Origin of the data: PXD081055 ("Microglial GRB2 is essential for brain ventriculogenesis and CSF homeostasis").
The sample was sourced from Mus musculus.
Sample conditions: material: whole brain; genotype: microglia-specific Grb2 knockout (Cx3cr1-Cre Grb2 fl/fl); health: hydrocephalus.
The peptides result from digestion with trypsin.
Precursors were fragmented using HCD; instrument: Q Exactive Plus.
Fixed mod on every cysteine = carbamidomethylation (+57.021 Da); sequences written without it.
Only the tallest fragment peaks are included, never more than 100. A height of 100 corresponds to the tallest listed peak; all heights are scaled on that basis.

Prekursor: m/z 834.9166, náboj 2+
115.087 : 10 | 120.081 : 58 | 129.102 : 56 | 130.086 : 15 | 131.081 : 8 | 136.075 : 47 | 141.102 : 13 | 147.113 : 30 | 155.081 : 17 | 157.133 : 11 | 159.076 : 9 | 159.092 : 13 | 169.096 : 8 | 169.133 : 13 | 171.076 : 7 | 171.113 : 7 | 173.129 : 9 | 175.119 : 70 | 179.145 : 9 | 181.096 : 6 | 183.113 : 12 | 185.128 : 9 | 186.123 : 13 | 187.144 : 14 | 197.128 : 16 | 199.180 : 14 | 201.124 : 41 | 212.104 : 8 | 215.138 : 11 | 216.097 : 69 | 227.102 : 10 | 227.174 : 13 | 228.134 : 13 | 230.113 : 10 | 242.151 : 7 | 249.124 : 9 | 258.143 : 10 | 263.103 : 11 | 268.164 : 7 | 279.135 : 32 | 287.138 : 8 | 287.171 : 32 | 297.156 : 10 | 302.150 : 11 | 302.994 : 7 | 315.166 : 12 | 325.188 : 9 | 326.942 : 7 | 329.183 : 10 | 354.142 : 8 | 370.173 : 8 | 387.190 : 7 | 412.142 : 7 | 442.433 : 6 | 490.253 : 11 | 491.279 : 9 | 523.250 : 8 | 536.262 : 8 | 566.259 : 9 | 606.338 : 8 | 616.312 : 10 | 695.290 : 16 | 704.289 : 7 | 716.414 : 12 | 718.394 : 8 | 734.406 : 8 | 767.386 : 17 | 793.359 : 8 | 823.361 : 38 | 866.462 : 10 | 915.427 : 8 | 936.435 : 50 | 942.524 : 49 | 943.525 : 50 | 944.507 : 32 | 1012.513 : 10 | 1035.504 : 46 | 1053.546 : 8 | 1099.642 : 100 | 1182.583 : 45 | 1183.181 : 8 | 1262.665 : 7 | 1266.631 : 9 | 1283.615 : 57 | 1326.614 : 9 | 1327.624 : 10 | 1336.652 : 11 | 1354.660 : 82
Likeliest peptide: SAGVATFVIQEEFDR (75%); SAGVATFVLQEEFDR (20%)
Leucine and isoleucine cannot be told apart here.
Observed mass: 1667.819 Da
Annotated peaks for the leading candidate:
m/z 120.081: Imm-F
m/z 131.081: a2
m/z 159.076: b2
m/z 175.119: y1
m/z 216.097: b3
m/z 228.134: AGV internal
m/z 287.171: a4
m/z 297.156: b4-H2O
m/z 315.166: b4
m/z 329.183: GVAT internal
m/z 566.259: y4
m/z 616.312: b7-H2O
m/z 695.290: y5
m/z 823.361: y6
m/z 936.435: y7
m/z 1035.504: y8
m/z 1182.583: y9
m/z 1283.615: y10
m/z 1336.652: y11-H2O
m/z 1354.660: y11